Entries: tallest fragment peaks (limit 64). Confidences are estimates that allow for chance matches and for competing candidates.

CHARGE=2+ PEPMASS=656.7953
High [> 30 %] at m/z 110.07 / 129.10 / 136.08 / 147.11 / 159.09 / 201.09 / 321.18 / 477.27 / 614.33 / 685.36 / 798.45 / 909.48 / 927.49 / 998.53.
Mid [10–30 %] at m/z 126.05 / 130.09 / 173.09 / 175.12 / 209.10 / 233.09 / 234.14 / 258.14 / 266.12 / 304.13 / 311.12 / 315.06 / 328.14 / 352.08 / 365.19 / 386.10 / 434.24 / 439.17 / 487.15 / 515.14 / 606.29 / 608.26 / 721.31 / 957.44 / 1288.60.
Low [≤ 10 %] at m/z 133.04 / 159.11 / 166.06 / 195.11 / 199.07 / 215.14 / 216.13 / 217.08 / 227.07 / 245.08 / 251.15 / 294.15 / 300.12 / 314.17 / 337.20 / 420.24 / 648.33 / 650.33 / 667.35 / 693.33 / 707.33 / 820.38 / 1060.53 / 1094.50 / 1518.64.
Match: YC[+47.9847]AEIAHGVSSK
ID confidence: 90%
Runners-up: none
Mods: trioxidation on C2
Formula: C54H85N15O21S
Precursor mass error: -0.4 ppm
Observed mass: 1311.576 Da
Assignments: 110.07 is Imm-H, 129.10 is y1-H2O, 130.09 is y1-NH3, 136.08 is Imm-Y, 147.11 is y1, 173.09 is int AE-CO, 201.09 is int AE, 209.10 is int AH, 216.13 is y2-H2O, 234.14 is y2, 266.12 is int AHG, 294.15 is int HGV, 314.17 is int AEI, 315.06 is b2, 321.18 is y3, 352.08 is int C[+47.9847]AE, 365.19 is int AHGV, 386.10 is b3, 420.24 is y4, 477.27 is y5, 487.15 is a4, 515.14 is b4, 614.33 is y6, 667.35 is y7-H2O, 685.36 is y7, 798.45 is y8, 909.48 is y9-H2O, 927.49 is y9, 998.53 is y10

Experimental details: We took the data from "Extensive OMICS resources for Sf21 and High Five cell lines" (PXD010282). The study covers Spodoptera frugiperda and Trichoplusia ni. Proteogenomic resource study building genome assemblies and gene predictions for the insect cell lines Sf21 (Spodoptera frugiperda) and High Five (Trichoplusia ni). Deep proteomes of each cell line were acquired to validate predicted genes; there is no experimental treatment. Recorded for this sample: strain: Sf21; material: cells; extract: tryptic peptides, high pH reversed-phase prefractionated; method: MaxQuant Andromeda peak list, HCD FTMS. Digest: trypsin. Processing: isotope clusters collapsed and converted to charge 1; other peaks left as measured.